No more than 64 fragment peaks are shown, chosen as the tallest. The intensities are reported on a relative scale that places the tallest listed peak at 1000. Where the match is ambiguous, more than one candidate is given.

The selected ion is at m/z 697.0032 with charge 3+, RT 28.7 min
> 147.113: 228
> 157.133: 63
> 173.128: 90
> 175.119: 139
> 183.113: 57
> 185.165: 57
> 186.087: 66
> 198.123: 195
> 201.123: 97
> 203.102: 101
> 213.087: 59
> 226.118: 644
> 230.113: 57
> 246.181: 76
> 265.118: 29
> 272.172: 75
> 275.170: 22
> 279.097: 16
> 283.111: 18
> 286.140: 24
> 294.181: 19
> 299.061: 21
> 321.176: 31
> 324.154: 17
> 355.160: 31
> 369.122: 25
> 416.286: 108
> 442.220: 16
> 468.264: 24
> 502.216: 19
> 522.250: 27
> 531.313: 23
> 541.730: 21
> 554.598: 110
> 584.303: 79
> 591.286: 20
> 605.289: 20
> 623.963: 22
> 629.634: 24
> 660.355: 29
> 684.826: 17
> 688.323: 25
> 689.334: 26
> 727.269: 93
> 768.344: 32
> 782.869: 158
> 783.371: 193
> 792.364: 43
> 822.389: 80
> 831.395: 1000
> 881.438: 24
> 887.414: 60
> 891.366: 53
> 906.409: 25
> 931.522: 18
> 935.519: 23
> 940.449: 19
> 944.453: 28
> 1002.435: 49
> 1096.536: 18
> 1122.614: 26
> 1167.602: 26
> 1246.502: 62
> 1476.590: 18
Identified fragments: y1 (147.113), b2 (203.102), y2 (246.181), int(N(+0.98)GL) (286.140), int(PPE) (324.154), int(PEQ) (355.160), y4 (416.286), y8^2+ (468.264), y5 (531.313), b6-NH3 (605.289), y16^3+ (629.634), y6 (660.355), int(PPEQC(+57.02)D) (727.269), y13^2+ (782.869), y13^2+ isotope (783.371), y14-H2O^2+ (822.389), y14^2+ (831.395), y8 (935.519)
Suggested sequence: TTPQPPEQC(+57.02)DFKEN(+0.98)GLVK [very strong, 99%]
Modified residues: carbamidomethylation on C9 and deamidation on N14
Elemental formula: C90H141N23O32S
Mass error: +2.1 ppm
Cleavages seen: 9 of 17
Measured neutral mass: 2087.988 Da
Order not shown by the fragments: P3-Q4, P6-D10, F11-K12, G15-L16

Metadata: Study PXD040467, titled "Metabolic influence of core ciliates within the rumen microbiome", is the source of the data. Organism of origin: Bos taurus. Genome-centric metaproteomics of rumen fluid from lactating dairy cows and goats fed a control hay/concentrate diet or a diet supplemented with corn oil and wheat starch, which lowers methane emission. The study asks what metabolic niches rumen ciliate protozoa occupy relative to bacteria and how diet shifts them; an independent bull feeding dataset was used for validation. Experimental condition: material: rumen fluid; extract: SDS lysate, in-gel tryptic digest. The digest was prepared with trypsin. Run on Q Exactive HF.